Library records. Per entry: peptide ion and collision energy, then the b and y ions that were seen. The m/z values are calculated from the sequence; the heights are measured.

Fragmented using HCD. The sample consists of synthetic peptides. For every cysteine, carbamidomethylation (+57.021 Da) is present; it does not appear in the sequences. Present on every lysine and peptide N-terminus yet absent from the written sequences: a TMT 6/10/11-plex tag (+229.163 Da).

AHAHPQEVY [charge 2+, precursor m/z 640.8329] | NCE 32
182.081	3	y1
281.150	1	y2
301.207	4	b1
323.685	15	b4 2+
372.211	4	b5 2+
436.240	33	b6 2+
438.266	10	b2
500.762	90	b7 2+
509.303	34	b3
538.251	1	y4
550.296	45	b8 2+
635.304	25	y5
646.362	100	b4
772.362	2	y6
980.458	1	y8
1000.516	1	b7

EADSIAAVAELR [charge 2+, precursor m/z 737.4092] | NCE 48
175.119	100	y1
288.203	83	y2
359.213	47	b1
417.246	3	y3
430.250	17	b2
488.283	6	y4
545.277	74	b3
587.351	4	y5
632.309	80	b4
658.388	5	y6
729.425	6	y7
745.393	44	b5
816.430	46	b6
842.509	3	y8
887.467	28	b7
929.541	17	y9
986.536	3	b8
1044.568	2	y10
1115.605	3	y11

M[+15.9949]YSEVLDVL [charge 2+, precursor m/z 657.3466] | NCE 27
132.102	4	y1
231.170	19	y2
346.197	2	y3
540.269	5	b2
627.301	5	b3
756.344	63	b4
855.412	81	b5
968.496	22	b6
1083.523	100	b7
1182.591	5	b8

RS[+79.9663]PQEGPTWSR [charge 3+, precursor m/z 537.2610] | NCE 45
175.119	100	y1
193.639	53	b1 2+
262.151	18	y2
277.138	16	b2 2+
323.669	5	y5 2+
386.271	15	b1
389.694	11	b4 2+
448.230	22	y3
454.215	5	b5 2+
482.726	5	b6 2+
549.278	29	y4
646.331	22	y5
703.352	50	y6
832.395	21	y7
960.453	6	y8
1057.506	15	y9

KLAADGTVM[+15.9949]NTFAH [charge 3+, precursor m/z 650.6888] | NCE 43
156.077	100	y1
227.114	21	y2
294.218	9	b1 2+
350.760	8	b2 2+
374.182	4	y3
386.278	13	b3 2+
421.797	6	b4 2+
475.230	1	y4
479.310	64	b5 2+
507.821	34	b6 2+
558.345	67	b7 2+
587.428	9	b1
607.879	20	b8 2+
681.397	4	b9 2+
700.512	3	b2
738.418	1	b10 2+
771.549	4	b3
842.586	3	b4
957.613	8	b5
1014.635	4	b6
1115.682	7	b7
1214.751	2	b8

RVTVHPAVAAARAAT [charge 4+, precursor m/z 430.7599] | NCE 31
120.066	1	y1
274.843	4	b5 3+
307.194	4	b6 3+
330.873	11	b7 3+
343.232	2	b4 2+
363.896	2	b8 3+
387.575	1	b9 3+
411.254	4	b10 3+
411.761	100	b5 2+
449.759	1	y10 2+
460.287	6	b6 2+
489.278	8	y5
495.806	21	b7 2+
534.325	1	b14 3+
545.340	4	b8 2+
560.315	16	y6
580.859	2	b9 2+
631.352	27	y7
685.456	3	b4
730.421	16	y8
801.458	3	y9
822.515	2	b5

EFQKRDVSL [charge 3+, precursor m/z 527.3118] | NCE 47
132.102	36	y1
219.134	37	y2
359.213	100	b1
473.798	12	y6 2+
496.302	35	b4 2+
506.281	44	b2
537.827	1	y7 2+
574.353	2	b5 2+
589.330	8	y5
611.361	10	y8 2+
631.867	1	b6 2+
634.340	17	b3

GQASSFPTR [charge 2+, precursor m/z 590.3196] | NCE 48
175.119	100	y1
276.167	3	y2
287.192	18	b1
304.164	17	y5 2+
373.219	20	y3
415.250	35	b2
486.287	23	b3
520.288	8	y4
573.319	36	b4
607.320	5	y5
660.351	38	b5
694.352	4	y6
765.389	4	y7
807.420	9	b6
893.448	2	y8